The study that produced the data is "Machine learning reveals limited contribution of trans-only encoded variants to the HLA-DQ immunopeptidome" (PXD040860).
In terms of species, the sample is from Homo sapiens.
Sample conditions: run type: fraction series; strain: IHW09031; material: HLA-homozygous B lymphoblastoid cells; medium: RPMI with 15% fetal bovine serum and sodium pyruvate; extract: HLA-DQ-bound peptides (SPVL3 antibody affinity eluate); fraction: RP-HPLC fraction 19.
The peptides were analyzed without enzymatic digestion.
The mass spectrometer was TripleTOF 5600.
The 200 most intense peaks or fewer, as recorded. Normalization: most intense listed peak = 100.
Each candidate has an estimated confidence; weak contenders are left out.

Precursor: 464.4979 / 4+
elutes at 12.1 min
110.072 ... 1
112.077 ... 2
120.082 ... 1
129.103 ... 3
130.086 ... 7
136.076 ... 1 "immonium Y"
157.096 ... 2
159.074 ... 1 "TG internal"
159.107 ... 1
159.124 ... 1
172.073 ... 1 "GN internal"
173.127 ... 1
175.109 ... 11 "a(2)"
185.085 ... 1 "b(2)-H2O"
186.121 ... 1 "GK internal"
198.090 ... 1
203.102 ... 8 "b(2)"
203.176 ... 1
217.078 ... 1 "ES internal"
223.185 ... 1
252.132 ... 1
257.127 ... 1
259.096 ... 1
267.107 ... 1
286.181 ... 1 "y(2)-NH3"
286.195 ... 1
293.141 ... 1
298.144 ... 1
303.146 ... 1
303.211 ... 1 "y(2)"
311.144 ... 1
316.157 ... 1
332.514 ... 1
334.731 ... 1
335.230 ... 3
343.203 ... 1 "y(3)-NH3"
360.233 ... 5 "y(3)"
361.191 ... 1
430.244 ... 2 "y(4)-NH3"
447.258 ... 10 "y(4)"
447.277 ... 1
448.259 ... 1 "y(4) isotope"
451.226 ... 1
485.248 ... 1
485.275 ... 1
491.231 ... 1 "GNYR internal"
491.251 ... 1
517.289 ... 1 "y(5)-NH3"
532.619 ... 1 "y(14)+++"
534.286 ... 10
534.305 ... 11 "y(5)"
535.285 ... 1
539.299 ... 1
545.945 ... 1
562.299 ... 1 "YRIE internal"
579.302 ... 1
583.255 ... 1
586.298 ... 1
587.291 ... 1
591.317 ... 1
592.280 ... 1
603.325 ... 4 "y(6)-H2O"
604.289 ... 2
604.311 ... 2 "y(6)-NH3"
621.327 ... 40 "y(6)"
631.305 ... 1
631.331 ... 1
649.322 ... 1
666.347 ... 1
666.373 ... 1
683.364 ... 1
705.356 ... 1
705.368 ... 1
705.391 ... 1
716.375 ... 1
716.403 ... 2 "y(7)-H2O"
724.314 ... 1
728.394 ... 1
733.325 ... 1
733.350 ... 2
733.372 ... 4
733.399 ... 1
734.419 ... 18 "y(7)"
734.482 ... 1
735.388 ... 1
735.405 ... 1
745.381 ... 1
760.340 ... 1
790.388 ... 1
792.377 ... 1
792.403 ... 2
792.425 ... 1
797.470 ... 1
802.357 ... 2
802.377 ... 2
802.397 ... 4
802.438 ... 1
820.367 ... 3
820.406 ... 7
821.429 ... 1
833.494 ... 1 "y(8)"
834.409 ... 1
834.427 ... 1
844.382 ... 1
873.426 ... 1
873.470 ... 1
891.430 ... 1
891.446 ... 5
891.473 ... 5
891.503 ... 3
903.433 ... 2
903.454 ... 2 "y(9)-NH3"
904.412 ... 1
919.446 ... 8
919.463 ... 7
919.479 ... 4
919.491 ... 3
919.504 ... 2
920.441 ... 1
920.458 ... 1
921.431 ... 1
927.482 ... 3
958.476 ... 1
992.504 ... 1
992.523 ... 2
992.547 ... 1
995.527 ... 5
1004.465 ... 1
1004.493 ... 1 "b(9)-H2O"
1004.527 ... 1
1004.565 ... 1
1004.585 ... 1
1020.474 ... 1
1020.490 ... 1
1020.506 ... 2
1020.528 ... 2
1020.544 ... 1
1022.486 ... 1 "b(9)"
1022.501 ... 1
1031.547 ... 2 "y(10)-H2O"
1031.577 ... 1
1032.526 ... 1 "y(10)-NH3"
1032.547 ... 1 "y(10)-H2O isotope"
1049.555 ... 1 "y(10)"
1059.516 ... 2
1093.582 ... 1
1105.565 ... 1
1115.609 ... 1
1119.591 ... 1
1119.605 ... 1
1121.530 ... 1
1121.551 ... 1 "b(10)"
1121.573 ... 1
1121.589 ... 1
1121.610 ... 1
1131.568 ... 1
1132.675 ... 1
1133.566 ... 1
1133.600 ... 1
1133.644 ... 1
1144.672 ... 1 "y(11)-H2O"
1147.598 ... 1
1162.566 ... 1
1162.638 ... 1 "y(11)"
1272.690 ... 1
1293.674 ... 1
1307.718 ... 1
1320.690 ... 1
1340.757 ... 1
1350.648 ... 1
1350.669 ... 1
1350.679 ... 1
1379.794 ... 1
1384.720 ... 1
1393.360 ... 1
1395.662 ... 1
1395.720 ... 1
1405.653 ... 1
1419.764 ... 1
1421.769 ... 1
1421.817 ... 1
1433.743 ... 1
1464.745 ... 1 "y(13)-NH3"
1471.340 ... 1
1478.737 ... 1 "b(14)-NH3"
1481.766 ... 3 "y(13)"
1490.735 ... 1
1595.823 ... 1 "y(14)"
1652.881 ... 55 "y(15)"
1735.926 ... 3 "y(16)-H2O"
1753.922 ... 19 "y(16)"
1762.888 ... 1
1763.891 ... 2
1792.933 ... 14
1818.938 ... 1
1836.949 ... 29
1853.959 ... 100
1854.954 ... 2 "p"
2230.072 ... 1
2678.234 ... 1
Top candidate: TTGNYRIESVLSSSGKR
ID confidence: very high
Chemical formula: C77H131N25O28
Backbone bonds with an ion: 13 of 16
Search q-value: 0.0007
Organism: Homo sapiens
Precursor neutral mass: 1853.962 Da